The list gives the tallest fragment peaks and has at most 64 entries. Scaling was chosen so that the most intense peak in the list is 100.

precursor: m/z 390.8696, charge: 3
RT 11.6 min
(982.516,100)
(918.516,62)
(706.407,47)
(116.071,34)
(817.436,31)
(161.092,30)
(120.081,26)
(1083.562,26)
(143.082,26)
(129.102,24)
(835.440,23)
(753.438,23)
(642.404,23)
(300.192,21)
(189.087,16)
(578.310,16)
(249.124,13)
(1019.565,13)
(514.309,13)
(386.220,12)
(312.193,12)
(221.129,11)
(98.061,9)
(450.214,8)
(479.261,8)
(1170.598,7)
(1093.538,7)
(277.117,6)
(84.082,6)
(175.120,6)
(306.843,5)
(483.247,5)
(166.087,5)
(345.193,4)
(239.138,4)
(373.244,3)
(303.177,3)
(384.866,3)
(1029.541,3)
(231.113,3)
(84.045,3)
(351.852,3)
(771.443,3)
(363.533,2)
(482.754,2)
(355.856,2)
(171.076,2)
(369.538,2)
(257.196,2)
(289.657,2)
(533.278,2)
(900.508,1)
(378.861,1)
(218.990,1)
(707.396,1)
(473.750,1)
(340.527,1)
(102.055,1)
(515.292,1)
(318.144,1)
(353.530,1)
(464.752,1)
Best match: STFEKKM[Oxidation]QR (near certain)
Modified residues: oxidation on M7 | Monoisotopic mass: 1169.5863 Da | Mass error: +0.6 ppm | Explained intensity: 71% | Cleavages seen: 8 of 8 | Organism: Homo sapiens | Observed mass: 1169.587 Da
Labelled peaks:
(982.516,100) y7
(918.516,62) y7-CH4SO
(706.407,47) y5
(116.071,34) unassigned
(817.436,31) y6-H2O
(161.092,30) a2
(120.081,26) imm F
(1083.562,26) y8
(143.082,26) unassigned
(129.102,24) unassigned
(835.440,23) y6
(753.438,23) unassigned
(642.404,23) y5-CH4SO
(300.192,21) unassigned
(189.087,16) b2
(578.310,16) y4
(249.124,13) internal TF
(1019.565,13) y8-CH4SO
(514.309,13) y4-CH4SO
(386.220,12) unassigned
(312.193,12) unassigned
(221.129,11) internal TF-CO
(98.061,9) unassigned
(450.214,8) y3
(479.261,8) unassigned
(1170.598,7) parent
(1093.538,7) unassigned
(277.117,6) internal FE
(84.082,6) imm K-NH3
(175.120,6) y1
(306.843,5) unassigned
(483.247,5) y7-NH3²⁺
(166.087,5) unassigned
(345.193,4) y5-NH3²⁺
(239.138,4) unassigned
(373.244,3) unassigned
(303.177,3) y2
(384.866,3) parent-H2O³⁺
(1029.541,3) unassigned
(231.113,3) internal TF-H2O
(84.045,3) imm E-H2O
(351.852,3) unassigned
(771.443,3) y6-CH4SO
(363.533,2) unassigned
(482.754,2) y7-H2O²⁺
(355.856,2) unassigned
(171.076,2) b2-H2O
(369.538,2) parent-CH4SO³⁺
(257.196,2) internal KK
(289.657,2) y4²⁺
(533.278,2) y8-H2O²⁺
(900.508,1) unassigned
(378.861,1) unassigned
(218.990,1) unassigned
(707.396,1) unassigned
(473.750,1) unassigned
(340.527,1) unassigned
(102.055,1) imm E
(515.292,1) unassigned
(318.144,1) b3-H2O
(353.530,1) unassigned
(464.752,1) unassigned

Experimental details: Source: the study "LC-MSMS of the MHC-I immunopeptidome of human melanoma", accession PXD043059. The sample was obtained from Homo sapiens. Sample conditions: extract: MHC class I immunoprecipitated peptides. No enzymatic digestion preceded the measurement of these peptides. Mass spectrometer: orbitrap.